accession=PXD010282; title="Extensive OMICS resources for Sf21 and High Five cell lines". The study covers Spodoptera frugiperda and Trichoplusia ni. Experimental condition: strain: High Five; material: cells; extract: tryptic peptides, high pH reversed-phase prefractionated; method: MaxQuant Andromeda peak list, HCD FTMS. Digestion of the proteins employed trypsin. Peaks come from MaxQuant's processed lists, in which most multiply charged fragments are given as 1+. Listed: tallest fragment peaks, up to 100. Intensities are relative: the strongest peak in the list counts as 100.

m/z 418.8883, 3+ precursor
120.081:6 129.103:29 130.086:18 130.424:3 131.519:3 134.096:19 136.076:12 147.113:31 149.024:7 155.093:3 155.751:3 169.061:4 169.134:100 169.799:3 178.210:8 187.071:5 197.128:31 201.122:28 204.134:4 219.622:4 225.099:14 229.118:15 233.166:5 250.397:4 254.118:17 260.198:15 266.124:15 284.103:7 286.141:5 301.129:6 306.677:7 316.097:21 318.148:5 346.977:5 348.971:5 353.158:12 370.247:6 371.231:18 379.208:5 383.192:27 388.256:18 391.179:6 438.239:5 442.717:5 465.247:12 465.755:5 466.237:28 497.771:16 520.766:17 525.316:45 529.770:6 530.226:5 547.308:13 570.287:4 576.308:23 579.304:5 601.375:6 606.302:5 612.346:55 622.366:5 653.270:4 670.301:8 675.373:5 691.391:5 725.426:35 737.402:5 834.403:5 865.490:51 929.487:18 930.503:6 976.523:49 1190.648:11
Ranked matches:
- PVEGM[Oxidation]LSHQLK	99%
Chemical formula: C54H91N15O17S
Calculated monoisotopic mass: 1253.6438 Da
Mass error: -0.6 ppm
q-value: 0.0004
Observed mass: 1253.643 Da
Residues the ladder does not order: none
Assigned peaks: 129.103: y1-H2O, 130.086: y1-NH3, 147.113: y1, 169.061: int. EG-H2O, 169.134: a2, 187.071: int. EG, 197.128: b2, 201.122: int. LS, 225.099: int. SH, 229.118: int. VE, 260.198: y2, 266.124: int. HQ, 286.141: int. VEG, 306.677: y5++, 318.148: int. GM[Oxidation]L, 353.158: int. SHQ, 370.247: y3-H2O, 371.231: y3-NH3, 379.208: int. HQL, 383.192: b4, 388.256: y3, 465.247: y8++, 497.771: y9-CH4SO++, 520.766: y9-H2O++, 525.316: y4, 529.770: y9++, 530.226: b5, 547.308: y10-CH4SO++, 579.304: y10++, 612.346: y5, 725.426: y6, 865.490: y8-CH4SO, 929.487: y8